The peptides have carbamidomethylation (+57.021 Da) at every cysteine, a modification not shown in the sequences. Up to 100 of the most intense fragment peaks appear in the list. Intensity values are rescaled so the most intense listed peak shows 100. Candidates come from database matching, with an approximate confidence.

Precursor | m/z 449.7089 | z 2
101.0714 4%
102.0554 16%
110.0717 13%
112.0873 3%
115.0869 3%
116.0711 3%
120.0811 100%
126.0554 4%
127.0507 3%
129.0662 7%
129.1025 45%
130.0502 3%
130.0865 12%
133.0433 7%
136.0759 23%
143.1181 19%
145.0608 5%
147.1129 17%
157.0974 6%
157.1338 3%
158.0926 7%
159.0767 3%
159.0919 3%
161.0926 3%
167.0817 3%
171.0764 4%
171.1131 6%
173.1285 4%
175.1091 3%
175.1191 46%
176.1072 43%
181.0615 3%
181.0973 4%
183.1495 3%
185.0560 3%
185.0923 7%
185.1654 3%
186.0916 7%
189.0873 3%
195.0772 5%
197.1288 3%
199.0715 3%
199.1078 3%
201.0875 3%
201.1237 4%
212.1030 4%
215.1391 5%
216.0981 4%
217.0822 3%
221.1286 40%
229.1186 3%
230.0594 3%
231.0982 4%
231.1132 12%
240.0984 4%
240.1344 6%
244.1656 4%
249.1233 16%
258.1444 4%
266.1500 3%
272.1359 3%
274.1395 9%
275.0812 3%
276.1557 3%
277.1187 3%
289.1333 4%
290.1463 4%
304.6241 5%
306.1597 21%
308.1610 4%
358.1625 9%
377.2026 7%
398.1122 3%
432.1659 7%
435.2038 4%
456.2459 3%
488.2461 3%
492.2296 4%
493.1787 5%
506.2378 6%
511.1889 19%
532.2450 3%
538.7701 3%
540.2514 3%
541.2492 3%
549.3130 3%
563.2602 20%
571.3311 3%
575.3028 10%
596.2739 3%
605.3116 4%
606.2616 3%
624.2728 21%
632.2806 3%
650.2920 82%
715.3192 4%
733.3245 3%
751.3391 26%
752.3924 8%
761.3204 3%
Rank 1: FTSGAEMR
Reliability: almost certain
Mods: none; Formula: C37H59N11O13S; Theoretical neutral mass: 897.4015 Da; Matched intensity: 49%; Bond coverage: 7 of 7; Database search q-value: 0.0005; Source protein: Fructose-bisphosphate aldolase (LOC116288771, A0A6P8H7K2); Stretches of unproven order: none
Fragment matches:
int. GA-CO 101.0714
imm. E 102.0554
imm. R-NH3 112.0873
imm. F 120.0811
int. SG-H2O 127.0507
int. GA 129.0662
int. SG 145.0608
y1-NH3 158.0926
int. TS-CO 161.0926
int. TS-H2O 171.0764
y1 175.1191
int. TS 189.0873
int. AE 201.0875
int. SGA 216.0981
a2 221.1286
b2-H2O 231.1132
b2 249.1233
y2-NH3 289.1333
y2 306.1597
a3 308.1610
y3 435.2038
y4 506.2378
y5 563.2602
y6-H2O 632.2806
y6 650.2920
y7-H2O 733.3245
y7 751.3391

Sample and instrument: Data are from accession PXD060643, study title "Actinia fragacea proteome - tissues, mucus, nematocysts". The sample is from Actinia fragacea. SDT lysis with sonication (tissues homogenised), FASP with trypsin digestion, C18 desalting; nano-LC-MS/MS on PepMap C18 column, Q Exactive HF, positive mode, data-dependent top-15 acquisition. Conditions of this sample: extract: SDT buffer protein extract, trypsin digest. Cleaved with trypsin. The fragmentation method was HCD, and the measurements were made on Q Exactive HF.